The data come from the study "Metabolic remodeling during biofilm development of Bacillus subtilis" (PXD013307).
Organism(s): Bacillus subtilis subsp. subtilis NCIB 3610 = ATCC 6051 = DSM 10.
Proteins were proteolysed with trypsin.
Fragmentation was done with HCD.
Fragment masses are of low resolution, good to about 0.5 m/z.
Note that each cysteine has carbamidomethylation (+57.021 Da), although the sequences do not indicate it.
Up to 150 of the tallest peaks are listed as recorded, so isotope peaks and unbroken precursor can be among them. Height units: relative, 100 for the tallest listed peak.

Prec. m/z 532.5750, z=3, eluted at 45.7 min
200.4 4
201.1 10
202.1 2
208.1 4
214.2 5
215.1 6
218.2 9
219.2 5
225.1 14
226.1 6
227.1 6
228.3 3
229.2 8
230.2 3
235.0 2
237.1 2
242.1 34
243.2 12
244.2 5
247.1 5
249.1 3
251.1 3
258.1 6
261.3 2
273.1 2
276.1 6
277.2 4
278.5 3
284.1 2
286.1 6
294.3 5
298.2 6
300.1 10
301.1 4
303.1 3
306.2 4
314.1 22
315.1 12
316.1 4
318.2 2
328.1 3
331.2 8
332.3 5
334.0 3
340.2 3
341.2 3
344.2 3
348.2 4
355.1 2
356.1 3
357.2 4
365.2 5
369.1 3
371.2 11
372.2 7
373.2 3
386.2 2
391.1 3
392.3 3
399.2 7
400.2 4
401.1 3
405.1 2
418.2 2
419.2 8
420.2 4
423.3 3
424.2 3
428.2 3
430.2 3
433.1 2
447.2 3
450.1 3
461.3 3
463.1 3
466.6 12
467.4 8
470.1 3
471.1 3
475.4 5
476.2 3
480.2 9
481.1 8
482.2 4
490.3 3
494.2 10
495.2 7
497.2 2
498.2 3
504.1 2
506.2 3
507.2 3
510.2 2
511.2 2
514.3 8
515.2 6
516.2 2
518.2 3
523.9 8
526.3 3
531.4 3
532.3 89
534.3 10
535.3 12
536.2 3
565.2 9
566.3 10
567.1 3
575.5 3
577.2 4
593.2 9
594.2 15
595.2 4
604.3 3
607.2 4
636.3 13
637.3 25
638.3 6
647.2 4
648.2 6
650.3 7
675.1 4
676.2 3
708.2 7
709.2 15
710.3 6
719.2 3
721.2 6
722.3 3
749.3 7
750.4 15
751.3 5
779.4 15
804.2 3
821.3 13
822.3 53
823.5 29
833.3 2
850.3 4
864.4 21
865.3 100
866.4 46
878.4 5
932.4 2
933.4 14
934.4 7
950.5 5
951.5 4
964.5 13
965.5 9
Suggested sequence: MDMPEAAENLEAFK (fairly confident)
Calculated monoisotopic mass: 1594.7007 Da
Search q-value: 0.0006
From protein: GTPase Obg (obg, P20964)
Location: 284-297
Protein's organism: Bacillus subtilis
Residues whose order the peaks leave open: M1-D2, M3-L10, E11-A12, F13-K14
Explained peaks: 247.1 -> b2; 294.3 -> y2; 494.2 -> y4